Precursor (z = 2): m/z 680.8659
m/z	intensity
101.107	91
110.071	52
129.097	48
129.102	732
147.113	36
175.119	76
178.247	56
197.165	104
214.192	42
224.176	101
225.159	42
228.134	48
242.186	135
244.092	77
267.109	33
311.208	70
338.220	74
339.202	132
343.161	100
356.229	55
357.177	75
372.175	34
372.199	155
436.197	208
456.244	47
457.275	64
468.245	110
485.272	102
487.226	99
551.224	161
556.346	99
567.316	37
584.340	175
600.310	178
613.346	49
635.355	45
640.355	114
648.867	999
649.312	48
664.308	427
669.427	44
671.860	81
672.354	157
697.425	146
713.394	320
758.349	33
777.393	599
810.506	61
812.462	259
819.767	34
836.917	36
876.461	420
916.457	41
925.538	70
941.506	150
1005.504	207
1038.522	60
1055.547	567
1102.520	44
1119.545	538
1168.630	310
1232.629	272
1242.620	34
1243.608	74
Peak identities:
* 175.119 = y1 +R
* 436.197 = y3 +M[Oxidation]N
* 551.224 = y4 +D
* 664.308 = y5 +L
* 777.393 = y6 +I
* 876.461 = y7 +V
* 1005.504 = y8 +E
* 1119.545 = y9 +N
* 1232.629 = y10 +L
* 242.186 = b2 +KL
* 356.229 = b3 +N
* 485.272 = b4 +E
* 584.340 = b5 +V
* 697.425 = b6 +I
* 810.506 = b7 +L
* 925.538 = b8 +D
* 372.199 = y3-CH4SO
* 487.226 = y4-CH4SO
* 600.310 = y5-CH4SO
* 713.394 = y6-CH4SO
* 812.462 = y7-CH4SO
* 941.506 = y8-CH4SO
* 1102.520 = y9-NH3
* 1168.630 = y10-CH4SO
* 224.176 = b2-H2O
* 225.159 = b2-NH3
* 338.220 = b3-H2O
* 339.202 = b3-NH3
* 468.245 = b4-NH3
* 567.316 = b5-NH3
* 1055.547 = b9-NH3
* 101.107 = a1
* 214.192 = a2
* 457.275 = a4
* 556.346 = a5
* 669.427 = a6
* 648.867 = precursor-CH4SO++
* 671.860 = precursor-H2O++
* 672.354 = precursor-NH3++
* 228.134 = internal LN
* 244.092 = internal NE
* 343.161 = internal NEV
* 357.177 = internal LNE
* 456.244 = internal LNEV
Potential peptides:
* KLNEVILDM[Oxidation]NR (confidence 99%)
PTMs: oxidation on M9 | Chemical formula: C57H101N17O19S | Calculated monoisotopic mass: 1359.7180 Da | Precursor mass error: -0.6 ppm | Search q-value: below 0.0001 | Precursor neutral mass: 1359.717 Da

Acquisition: Sample from Prevotella intermedia ATCC 25611 = DSM 20706. Digestion of the proteins employed trypsin. Mass spectrometer: Orbitrap Fusion Lumos.